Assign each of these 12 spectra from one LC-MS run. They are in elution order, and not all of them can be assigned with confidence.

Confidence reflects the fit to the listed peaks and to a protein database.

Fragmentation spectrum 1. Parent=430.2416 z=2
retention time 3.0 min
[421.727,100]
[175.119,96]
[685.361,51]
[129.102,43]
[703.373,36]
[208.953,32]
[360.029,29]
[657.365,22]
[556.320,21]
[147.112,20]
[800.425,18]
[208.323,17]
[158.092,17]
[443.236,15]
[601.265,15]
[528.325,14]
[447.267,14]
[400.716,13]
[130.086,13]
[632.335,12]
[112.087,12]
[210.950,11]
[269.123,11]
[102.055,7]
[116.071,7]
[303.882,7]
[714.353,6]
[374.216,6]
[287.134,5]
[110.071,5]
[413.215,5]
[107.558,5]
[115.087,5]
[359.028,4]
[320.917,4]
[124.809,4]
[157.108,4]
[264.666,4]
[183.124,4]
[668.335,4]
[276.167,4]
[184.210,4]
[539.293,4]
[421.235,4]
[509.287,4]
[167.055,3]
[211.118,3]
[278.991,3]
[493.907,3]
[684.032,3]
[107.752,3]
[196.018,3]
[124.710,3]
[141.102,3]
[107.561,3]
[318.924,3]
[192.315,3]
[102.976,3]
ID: RAQSIER (high)
Mass error: +1.7 ppm
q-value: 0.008
Precursor neutral mass: 858.469 Da
Peak labels: 102.055 immonium E, 112.087 immonium R-NH3, 157.108 y1-H2O, 158.092 y1-NH3, 175.119 y1, 211.118 b2-NH3, 287.134 y2-NH3, 421.235 parent-H2O²⁺, 421.727 parent-NH3²⁺, 443.236 b4, 528.325 a5, 539.293 b5-NH3, 556.320 b5, 632.335 y5, 657.365 a6, 668.335 b6-NH3, 685.361 b6, 703.373 y6

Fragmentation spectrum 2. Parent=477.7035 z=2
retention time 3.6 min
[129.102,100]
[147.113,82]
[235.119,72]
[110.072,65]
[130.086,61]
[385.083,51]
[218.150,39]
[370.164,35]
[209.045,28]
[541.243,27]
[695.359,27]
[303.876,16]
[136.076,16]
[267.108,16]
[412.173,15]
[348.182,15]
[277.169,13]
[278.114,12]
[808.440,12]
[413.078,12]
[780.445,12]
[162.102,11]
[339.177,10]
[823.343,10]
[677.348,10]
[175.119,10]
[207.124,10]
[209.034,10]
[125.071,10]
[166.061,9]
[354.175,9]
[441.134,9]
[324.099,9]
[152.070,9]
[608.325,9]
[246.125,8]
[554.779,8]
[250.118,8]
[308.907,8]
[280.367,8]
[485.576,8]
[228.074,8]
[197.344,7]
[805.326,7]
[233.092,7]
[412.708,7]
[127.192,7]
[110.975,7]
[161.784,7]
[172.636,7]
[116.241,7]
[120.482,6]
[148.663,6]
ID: unknown
Precursor neutral mass: 953.392 Da

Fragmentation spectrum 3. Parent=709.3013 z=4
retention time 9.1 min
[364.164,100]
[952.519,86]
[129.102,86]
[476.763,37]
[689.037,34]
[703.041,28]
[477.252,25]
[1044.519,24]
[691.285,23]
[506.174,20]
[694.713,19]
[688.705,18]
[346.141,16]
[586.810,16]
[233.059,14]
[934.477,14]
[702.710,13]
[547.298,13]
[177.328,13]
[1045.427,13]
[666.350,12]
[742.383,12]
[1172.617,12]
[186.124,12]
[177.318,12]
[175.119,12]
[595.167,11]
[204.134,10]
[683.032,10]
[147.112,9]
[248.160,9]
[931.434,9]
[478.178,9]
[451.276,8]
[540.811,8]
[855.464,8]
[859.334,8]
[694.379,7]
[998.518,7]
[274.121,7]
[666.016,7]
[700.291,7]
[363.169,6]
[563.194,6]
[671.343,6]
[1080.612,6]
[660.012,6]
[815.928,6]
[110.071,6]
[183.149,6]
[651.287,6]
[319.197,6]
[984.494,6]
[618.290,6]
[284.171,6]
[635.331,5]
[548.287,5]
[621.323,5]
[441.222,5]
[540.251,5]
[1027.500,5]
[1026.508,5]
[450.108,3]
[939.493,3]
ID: not identified
Precursor neutral mass: 2833.176 Da

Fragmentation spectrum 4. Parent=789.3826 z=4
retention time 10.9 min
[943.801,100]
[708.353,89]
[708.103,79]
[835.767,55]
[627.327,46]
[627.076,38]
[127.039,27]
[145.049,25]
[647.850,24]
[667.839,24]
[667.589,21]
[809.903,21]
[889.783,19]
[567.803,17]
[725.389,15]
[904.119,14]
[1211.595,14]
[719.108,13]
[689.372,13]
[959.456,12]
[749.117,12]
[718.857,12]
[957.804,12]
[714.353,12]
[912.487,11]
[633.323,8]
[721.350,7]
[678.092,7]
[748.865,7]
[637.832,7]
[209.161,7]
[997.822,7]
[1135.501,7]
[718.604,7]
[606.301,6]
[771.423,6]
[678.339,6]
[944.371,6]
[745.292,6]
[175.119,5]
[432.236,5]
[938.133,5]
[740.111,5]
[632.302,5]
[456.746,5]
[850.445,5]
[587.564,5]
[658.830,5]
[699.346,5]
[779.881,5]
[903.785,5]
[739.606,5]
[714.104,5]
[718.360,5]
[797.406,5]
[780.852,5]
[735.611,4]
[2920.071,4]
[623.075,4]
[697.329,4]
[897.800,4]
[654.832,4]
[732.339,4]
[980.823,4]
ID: no reliable match
Precursor neutral mass: 3153.501 Da

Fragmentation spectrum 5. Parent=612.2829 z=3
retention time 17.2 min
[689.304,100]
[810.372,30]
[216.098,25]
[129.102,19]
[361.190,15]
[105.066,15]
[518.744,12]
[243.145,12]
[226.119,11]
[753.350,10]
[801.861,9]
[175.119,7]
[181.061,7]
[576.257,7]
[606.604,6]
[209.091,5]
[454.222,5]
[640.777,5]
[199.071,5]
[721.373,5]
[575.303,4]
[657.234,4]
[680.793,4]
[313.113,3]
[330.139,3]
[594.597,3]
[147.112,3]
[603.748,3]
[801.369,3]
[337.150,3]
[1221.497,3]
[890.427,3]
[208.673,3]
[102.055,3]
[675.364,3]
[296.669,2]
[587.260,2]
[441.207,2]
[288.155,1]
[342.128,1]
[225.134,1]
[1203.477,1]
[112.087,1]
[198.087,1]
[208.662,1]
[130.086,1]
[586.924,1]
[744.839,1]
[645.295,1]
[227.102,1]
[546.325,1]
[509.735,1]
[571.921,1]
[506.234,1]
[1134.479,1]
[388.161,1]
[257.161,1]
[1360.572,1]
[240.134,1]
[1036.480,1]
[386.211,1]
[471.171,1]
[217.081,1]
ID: unidentified
Precursor neutral mass: 1833.827 Da

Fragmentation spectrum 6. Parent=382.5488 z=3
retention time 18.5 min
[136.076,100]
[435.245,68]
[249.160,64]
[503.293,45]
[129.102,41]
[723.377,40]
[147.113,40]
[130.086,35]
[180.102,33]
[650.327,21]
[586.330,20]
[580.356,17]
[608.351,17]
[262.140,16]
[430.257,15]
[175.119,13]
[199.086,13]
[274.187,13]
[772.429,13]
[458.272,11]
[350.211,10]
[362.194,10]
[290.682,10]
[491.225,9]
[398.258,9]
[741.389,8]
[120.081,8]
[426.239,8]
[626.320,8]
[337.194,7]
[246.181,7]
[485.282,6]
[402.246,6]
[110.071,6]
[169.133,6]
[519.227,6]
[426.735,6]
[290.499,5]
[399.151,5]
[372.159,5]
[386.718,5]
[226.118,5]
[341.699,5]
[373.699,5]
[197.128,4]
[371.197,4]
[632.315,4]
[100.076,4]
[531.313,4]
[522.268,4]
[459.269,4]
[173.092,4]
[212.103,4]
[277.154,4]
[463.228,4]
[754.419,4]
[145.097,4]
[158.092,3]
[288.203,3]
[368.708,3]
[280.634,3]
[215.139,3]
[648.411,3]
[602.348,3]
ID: YIPSRGPLDK (moderate)
Precursor neutral mass: 1144.625 Da
Peak labels: 129.102 y1-H2O, 130.086 y1-NH3, 136.076 immonium Y, 147.113 y1, 249.160 a2, 262.140 y2, 277.154 b2, 290.499 y8³⁺, 386.718 y7²⁺, 426.239 y8-H2O²⁺, 426.735 y8-NH3²⁺, 435.245 y8²⁺, 608.351 int(PSRGPL), 754.419 y7-H2O, 772.429 y7

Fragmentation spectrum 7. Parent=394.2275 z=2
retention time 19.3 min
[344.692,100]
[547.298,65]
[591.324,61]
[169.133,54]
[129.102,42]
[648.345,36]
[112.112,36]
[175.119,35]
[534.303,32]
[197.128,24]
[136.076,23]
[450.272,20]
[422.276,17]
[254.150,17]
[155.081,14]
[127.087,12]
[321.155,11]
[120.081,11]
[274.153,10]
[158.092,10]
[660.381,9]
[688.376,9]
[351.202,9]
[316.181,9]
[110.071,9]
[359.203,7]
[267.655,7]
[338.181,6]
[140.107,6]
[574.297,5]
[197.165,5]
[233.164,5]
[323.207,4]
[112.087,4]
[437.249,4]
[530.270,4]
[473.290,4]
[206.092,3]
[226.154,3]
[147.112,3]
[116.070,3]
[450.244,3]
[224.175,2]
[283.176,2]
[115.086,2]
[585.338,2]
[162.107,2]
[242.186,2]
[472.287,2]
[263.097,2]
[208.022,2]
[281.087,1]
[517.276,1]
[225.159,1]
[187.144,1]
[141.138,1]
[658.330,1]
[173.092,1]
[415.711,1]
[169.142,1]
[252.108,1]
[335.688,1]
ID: no peptide assigned
Precursor neutral mass: 786.440 Da

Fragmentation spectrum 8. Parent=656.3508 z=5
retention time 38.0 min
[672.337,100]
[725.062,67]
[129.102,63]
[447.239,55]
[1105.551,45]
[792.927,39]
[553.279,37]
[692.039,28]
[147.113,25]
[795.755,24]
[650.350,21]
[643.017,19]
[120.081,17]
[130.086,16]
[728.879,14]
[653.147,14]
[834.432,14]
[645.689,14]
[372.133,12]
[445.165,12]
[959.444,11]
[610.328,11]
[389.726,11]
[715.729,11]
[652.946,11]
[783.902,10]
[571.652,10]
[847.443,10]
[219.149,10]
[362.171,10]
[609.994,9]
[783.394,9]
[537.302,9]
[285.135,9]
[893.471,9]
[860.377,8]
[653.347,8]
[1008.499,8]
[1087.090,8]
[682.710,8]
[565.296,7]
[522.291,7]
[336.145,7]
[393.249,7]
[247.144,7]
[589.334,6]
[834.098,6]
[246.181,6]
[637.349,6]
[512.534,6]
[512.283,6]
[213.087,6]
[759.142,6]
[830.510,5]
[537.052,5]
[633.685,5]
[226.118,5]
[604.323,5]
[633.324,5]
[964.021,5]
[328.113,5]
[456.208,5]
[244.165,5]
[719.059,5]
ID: not identified
Precursor neutral mass: 3276.718 Da

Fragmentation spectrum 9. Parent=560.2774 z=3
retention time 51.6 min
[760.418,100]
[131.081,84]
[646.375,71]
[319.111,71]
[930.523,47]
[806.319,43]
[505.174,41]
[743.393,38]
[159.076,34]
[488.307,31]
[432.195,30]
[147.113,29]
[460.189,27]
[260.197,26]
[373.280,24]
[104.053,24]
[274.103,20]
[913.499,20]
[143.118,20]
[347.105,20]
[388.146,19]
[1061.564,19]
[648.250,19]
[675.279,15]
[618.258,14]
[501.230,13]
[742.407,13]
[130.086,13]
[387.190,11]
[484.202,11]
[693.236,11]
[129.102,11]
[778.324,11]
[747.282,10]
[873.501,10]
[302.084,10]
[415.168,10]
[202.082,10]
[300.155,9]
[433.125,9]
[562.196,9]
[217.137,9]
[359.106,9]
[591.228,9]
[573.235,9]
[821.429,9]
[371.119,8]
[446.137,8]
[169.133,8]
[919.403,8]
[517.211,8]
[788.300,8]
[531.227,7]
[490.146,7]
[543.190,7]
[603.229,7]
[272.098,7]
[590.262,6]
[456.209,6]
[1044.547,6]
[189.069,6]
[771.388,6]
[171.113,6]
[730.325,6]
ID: unknown
Precursor neutral mass: 1677.810 Da

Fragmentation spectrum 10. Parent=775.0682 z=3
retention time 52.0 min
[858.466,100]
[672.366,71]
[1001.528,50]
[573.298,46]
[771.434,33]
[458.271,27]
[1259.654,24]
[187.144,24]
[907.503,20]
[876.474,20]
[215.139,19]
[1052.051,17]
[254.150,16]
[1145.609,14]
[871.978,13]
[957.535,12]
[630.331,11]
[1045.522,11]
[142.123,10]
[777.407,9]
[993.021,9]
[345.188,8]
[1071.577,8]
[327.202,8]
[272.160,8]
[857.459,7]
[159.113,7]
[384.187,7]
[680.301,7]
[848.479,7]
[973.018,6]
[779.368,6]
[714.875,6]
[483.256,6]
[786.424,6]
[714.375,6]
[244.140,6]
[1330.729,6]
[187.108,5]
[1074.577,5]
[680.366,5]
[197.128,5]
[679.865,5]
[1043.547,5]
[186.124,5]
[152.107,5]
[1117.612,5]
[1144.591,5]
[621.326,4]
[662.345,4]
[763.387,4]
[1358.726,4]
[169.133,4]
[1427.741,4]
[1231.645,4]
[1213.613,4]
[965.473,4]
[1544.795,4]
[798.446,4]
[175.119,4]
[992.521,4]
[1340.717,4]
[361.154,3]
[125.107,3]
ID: no peptide assigned
Precursor neutral mass: 2322.183 Da

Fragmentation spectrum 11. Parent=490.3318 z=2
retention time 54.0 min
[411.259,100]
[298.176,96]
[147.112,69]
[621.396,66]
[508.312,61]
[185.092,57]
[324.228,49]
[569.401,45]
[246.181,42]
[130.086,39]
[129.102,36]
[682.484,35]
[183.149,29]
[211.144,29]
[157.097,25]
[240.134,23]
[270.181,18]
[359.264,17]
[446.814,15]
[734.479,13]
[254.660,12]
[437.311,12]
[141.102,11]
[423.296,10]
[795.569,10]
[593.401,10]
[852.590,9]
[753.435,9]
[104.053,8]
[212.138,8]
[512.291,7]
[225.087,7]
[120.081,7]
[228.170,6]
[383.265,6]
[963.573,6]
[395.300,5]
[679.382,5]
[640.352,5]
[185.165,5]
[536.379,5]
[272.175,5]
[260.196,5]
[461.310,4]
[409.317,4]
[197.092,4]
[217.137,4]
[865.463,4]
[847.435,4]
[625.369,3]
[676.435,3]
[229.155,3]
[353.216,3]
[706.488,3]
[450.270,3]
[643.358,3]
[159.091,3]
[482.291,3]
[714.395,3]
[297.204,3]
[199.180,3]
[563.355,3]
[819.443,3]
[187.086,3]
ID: no confident match
Precursor neutral mass: 978.649 Da

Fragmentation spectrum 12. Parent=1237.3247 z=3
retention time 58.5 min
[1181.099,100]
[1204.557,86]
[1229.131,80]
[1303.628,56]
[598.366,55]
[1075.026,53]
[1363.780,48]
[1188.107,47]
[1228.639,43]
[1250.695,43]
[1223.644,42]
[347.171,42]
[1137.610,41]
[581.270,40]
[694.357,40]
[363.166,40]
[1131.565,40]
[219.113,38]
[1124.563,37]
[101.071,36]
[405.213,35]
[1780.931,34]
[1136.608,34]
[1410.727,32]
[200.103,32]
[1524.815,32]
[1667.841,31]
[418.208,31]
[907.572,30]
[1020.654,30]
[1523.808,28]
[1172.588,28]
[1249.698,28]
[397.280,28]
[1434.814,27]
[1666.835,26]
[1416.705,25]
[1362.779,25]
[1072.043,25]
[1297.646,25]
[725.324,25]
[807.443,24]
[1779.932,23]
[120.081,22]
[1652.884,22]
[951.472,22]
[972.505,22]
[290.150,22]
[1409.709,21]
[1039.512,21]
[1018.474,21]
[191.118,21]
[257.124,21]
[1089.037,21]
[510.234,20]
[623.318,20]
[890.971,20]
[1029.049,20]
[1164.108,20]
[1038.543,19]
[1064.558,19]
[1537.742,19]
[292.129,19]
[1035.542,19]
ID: RIQSIPLVIGQFLEAVDQNTAIVGSTTGSNYYVR (low)
Precursor neutral mass: 3708.952 Da
Peak labels: 101.071 immonium Q, 120.081 immonium F, 191.118 b3-NH3²⁺, 598.366 b5, 907.572 b8, 1020.654 b9, 1204.557 y11, 1303.628 y12, 1416.705 y13

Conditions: The analysed material came from Homo sapiens. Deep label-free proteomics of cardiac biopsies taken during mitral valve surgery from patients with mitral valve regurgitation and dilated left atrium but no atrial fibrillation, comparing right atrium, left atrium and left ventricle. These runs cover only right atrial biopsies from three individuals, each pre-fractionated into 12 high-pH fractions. Experimental condition: material: right atrium biopsy; clinical group: mitral valve regurgitation; fraction: 6. The digest was prepared with trypsin. How were the spectra acquired? On Q Exactive, using HCD.